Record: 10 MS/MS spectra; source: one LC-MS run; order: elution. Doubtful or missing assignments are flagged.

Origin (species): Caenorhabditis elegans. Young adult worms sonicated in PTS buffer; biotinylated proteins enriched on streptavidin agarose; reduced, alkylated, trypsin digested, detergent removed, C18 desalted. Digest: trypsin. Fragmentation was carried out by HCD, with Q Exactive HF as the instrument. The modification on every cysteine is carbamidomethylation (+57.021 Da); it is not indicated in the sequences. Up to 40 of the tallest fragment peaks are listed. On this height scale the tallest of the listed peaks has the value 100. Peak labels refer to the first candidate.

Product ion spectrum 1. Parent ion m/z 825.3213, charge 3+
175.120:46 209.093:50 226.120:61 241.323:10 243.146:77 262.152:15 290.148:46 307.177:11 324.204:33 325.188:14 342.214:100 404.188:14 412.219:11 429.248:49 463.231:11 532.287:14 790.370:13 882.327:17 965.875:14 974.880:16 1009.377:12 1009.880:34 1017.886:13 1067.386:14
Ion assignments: 342.214 is b3+; 243.146 is b2+; 226.120 is b2-NH3+; 429.248 is b4+; 175.120 is y1+; 290.148 is y2+; 324.204 is b3-H2O+; 882.327 is y15-H3PO4++; 404.188 is y3+; 532.287 is y4+; 325.188 is b3-NH3+; 790.370 is y6+; 1017.886 is y18-H3PO4++; 412.219 is b4-NH3+
Best candidate: NKVSPST(+79.97)DDDDDEGEEEKNDR
Estimated confidence: 70%
Lower-ranked matches: NKVSPS(+79.97)TDDDDDEGEEEKNDR - 20%
Too few site-determining ions to place the modification firmly.

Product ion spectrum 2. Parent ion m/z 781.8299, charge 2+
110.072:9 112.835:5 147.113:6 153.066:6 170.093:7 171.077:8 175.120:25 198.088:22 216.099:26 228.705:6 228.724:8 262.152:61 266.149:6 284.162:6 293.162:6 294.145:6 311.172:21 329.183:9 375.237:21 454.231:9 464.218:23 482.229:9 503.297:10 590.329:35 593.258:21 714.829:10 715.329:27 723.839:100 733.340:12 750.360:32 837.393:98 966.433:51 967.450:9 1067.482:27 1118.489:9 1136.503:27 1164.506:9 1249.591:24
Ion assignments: 837.393 is y7+; 262.152 is y2+; 966.433 is y8+; 590.329 is y5+; 750.360 is y6+; 715.329 is b7-H3PO4+; 1067.482 is y9+; 1136.503 is y10-H3PO4+; 216.099 is b2+; 175.120 is y1+; 1249.591 is y11-H3PO4+; 198.088 is b2-H2O+; 311.172 is b3-H2O+; 375.237 is y3+; 503.297 is y4+; 329.183 is b3+
Best candidate: QSIS(+79.97)TESCSQISR
Estimated confidence: 98%
Formula: C57H100N19O28PS
Order taken from the database: Q1-S2

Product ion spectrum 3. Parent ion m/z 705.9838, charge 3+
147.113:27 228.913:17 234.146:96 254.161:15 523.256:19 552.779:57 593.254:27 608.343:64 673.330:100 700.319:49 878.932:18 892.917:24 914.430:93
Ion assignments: 673.330 is p-H3PO4+++; 234.146 is y2+; 914.430 is b8+; 552.779 is y10-H3PO4++; 700.319 is p-NH3+++; 147.113 is y1+; 593.254 is y10-NH3++; 892.917 is b16-H3PO4++; 523.256 is y5+; 254.161 is b2+
Best candidate: RPTVDTEDQRS(+79.97)EVSAMSK
Estimated confidence: 80%
Lower-ranked matches: RPTVDTEDQRSEVS(+79.97)AMSK - 10%
Too few site-determining ions to place the modification firmly.

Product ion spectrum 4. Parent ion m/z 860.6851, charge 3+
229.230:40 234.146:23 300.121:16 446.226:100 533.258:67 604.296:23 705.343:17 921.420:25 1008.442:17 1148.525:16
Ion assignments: 446.226 is y4+; 533.258 is y5+; 921.420 is y9+; 234.146 is y2+; 604.296 is y6+; 1008.442 is y10+; 705.343 is y7+; 300.121 is internal SPD
Best candidate: GAGDAADSSATTES(+79.97)LGTSSETASPDSK
Estimated confidence: 25%
Lower-ranked matches: GAGDAADSSATTESLGT(+79.97)SSETASPDSK - 15%; GAGDAADS(+79.97)SATTESLGTSSETASPDSK - 15%; GAGDAADSS(+79.97)ATTESLGTSSETASPDSK - 15%
Too few site-determining ions to place the modification firmly.

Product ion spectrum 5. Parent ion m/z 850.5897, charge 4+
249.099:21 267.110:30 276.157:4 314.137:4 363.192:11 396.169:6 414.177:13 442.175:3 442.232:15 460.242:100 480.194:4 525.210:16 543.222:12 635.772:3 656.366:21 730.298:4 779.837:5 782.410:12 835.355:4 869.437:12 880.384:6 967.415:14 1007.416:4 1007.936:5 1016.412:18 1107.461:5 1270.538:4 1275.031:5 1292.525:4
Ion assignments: 460.242 is y4+; 267.110 is b2+; 249.099 is b2-H2O+; 656.366 is y6+; 1016.412 is b17++; 525.210 is b4-H2O+; 442.232 is y4-H2O+; 967.415 is y9+; 414.177 is b3+; 782.410 is y8-H3PO4+; 543.222 is b4+; 869.437 is y9-H3PO4+; 363.192 is y3+; 396.169 is b3-H2O+; 880.384 is y8+; 779.837 is b13++; 1107.461 is y11-H3PO4+; 276.157 is y2+; 730.298 is b12++; 1270.538 is y12-H3PO4+; 835.355 is b14-H2O++; 1007.416 is b17-H2O++; 314.137 is internal PSE; 635.772 is y12-H3PO4++
Best candidate: EHFEPEDDHSHVVESQEYS(+79.97)ASGS(+79.97)PVPSEK
Estimated confidence: 70%
Lower-ranked matches: EHFEPEDDHSHVVESQEY(+79.97)SASGS(+79.97)PVPSEK - 15%; EHFEPEDDHSHVVES(+79.97)QEYSASGS(+79.97)PVPSEK - 5%
Too few site-determining ions to place the modification firmly.

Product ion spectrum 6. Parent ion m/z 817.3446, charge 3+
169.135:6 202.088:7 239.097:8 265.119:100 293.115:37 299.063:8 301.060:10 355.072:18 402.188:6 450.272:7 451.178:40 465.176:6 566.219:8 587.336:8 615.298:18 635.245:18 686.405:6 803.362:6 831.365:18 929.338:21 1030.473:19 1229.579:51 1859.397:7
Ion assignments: 265.119 is a2+; 1229.579 is y11+; 293.115 is b2+; 1030.473 is y19-H3PO4++; 615.298 is y11++; 587.336 is y5+; 450.272 is y4+; 686.405 is y6+
Best candidate: YEPEDSHS(+79.97)PVPSEDDVHGFVK
Estimated confidence: 75%
Lower-ranked matches: YEPEDS(+79.97)HSPVPSEDDVHGFVK - 15%
Too few site-determining ions to place the modification firmly.

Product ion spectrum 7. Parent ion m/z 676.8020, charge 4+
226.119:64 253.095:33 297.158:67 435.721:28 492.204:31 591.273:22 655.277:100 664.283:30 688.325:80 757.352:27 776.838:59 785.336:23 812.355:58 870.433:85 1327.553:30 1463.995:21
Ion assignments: 655.277 is b11-H2O++; 870.433 is y8-H3PO4+; 688.325 is y6+; 297.158 is internal PQA; 226.119 is internal PQ; 776.838 is b13++; 812.355 is b14++; 253.095 is b2+; 492.204 is y4+; 1327.553 is b11+; 664.283 is b11++; 435.721 is y8-H3PO4++; 757.352 is y7-H3PO4+; 591.273 is y5+
Best candidate: DHDQERQETSTPQAILS(+79.97)PVDSDR
Estimated confidence: 90%
Formula: C106H171N34O47P
Order taken from the database: D1-H2, D3-T11, P12-Q13, I15-S17, D20-R23

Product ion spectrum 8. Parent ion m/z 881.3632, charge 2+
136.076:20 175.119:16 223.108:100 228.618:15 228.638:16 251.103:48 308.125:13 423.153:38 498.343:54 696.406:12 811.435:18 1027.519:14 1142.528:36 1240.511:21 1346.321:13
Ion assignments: 223.108 is a2+; 498.343 is y4+; 251.103 is b2+; 423.153 is b4+; 1142.528 is y10-H3PO4+; 1240.511 is y10+; 136.076 is imm. Y; 811.435 is y7-H3PO4+; 175.119 is y1+; 308.125 is b3+; 696.406 is y6-H3PO4+
Best candidate: SYGDVDSEDES(+79.97)PILR
Estimated confidence: 99%
Formula: C70H109N18O33P
Order taken from the database: S1-Y2, D6-S11, P12-L14

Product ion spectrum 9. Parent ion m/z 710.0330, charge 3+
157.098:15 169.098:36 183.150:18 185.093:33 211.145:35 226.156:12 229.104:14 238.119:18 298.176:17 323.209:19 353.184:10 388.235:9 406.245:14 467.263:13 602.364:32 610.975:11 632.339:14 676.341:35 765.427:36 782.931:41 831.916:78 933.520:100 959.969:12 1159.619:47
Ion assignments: 933.520 is y8+; 831.916 is y14++; 1159.619 is y10+; 782.931 is y14-H3PO4++; 765.427 is y6+; 169.098 is internal PA; 211.145 is b2+; 185.093 is internal PS; 602.364 is y5+; 323.209 is internal PPK; 183.150 is a2+; 298.176 is b3+; 157.098 is internal PS-CO; 467.263 is y8++; 226.156 is internal PK; 610.975 is y16+++; 353.184 is internal PSPA
Best candidate: LPSPAPPKT(+79.97)PEPAYTVLNR
Estimated confidence: 90%
Formula: C94H151N24O30P
Order taken from the database: L1-P2, P4-A5, P6-T9, P10-E11, P12-A13, T15-R19

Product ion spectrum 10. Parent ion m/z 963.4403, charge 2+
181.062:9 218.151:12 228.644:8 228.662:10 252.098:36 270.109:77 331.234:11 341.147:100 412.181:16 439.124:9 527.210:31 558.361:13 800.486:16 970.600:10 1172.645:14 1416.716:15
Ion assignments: 341.147 is b4-H3PO4+; 270.109 is b3-H3PO4+; 527.210 is b6-H3PO4+; 800.486 is y7+; 412.181 is b5-H3PO4+; 1416.716 is y13+; 1172.645 is y11+; 558.361 is y5+; 218.151 is y2+; 331.234 is y3+; 970.600 is y9+; 439.124 is b4+
Best candidate: (+42.01)-SS(+79.97)AAADESDAVLENLIAK
Estimated confidence: 65%
Lower-ranked matches: (+42.01)-S(+79.97)SAAADESDAVLENLIAK - 35%
Too few site-determining ions to place the modification firmly.